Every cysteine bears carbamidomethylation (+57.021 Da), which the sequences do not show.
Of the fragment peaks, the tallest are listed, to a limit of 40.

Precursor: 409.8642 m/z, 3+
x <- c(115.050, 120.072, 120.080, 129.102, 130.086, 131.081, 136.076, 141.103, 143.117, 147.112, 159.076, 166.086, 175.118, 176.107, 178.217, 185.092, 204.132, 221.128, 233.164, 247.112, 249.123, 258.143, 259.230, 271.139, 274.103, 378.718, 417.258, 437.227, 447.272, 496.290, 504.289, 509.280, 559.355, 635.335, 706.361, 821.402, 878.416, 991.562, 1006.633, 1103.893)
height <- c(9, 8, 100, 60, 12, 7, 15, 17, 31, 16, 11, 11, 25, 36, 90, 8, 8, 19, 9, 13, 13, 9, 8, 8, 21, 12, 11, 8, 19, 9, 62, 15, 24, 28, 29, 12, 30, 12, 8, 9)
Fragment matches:
120.080: Imm-F
175.118: y1
221.128: a2
249.123: b2
274.103: TGD internal
417.258: y2
504.289: y3
635.335: y4
706.361: y5
821.402: y6
878.416: y7
Call: FTTGDAMSK[GG]R
Est. probability: 0.99
Runners-up: none in contention
Modifications: a diglycine remnant of ubiquitin on K9 | Matched intensity: 41% | Cleavages seen: 8 of 9 | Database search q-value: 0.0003 | Protein match: Coactosin-like protein (COTL1, Q14019) | Residues: 64-73 | Observed mass: 1226.571 Da | Order taken from the database: F1-T2

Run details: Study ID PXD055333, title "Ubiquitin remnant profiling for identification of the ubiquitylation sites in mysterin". This sample is of Homo sapiens origin. Sample details: strain: HEK293T; material: cells; genotype: mysterin RING finger mutant (H4014N) overexpression; extract: K-ε-GG ubiquitin remnant peptide enrichment. Digestion enzyme: trypsin. Fragmentation by HCD; spectra measured on Orbitrap Fusion Lumos.